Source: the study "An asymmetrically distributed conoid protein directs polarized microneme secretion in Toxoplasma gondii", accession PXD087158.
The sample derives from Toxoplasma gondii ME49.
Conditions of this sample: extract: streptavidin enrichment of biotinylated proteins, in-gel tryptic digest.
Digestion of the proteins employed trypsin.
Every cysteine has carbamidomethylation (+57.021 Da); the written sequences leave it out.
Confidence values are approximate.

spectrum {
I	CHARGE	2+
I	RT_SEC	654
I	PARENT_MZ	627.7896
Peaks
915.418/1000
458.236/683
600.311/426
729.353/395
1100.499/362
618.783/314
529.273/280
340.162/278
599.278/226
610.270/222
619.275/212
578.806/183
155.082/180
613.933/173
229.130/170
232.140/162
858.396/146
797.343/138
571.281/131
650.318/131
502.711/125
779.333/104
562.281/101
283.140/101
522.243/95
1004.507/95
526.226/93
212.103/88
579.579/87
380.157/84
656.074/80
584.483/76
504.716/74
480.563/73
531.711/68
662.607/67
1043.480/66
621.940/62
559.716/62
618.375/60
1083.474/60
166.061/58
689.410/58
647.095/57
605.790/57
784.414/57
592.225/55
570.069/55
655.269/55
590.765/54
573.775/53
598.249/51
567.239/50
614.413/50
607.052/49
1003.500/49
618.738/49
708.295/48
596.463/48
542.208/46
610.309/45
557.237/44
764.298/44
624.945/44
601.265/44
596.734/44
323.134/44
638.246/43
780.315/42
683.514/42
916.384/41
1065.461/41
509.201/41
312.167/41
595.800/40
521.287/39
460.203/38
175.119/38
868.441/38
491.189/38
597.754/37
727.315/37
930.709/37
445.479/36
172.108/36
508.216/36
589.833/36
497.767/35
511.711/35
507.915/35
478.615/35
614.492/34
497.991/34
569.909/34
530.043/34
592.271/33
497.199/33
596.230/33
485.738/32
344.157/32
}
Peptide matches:
#1 GPGQGEEAAPEGR (0.99)
Modified residues: none
Theoretical neutral mass: 1253.5636 Da
Bond coverage: 11 of 12
Protein: Eukaryotic translation initiation factor 2A (TGME49_204160, S8GDZ2)
Species: Toxoplasma gondii
Order taken from the database: P10-E11
Identified fragments: {"b2": 155.082, "y1": 175.119, "b3": 212.103, "y2": 232.140, "PGQ internal": 283.140, "a4": 312.167, "b4-17": 323.134, "b4": 340.162, "y3-17": 344.157, "b5-17": 380.157, "y4": 458.236, "b6-18": 508.216, "b6-17": 509.201, "y10^2+": 522.243, "b6": 526.226, "y5": 529.273, "y12-17^2+": 590.765, "PGQGEE internal": 598.249, "y12^2+": 599.278, "y6": 600.311, "parent-18^2+": 618.783, "parent-17^2+": 619.275, "b7-17": 638.246, "b7": 655.269, "b8-18": 708.295, "y7": 729.353, "b9-18": 779.333, "b9-17": 780.315, "b9": 797.343, "y8": 858.396, "y9": 915.418, "y10": 1043.480, "y11-17": 1083.474, "y11": 1100.499}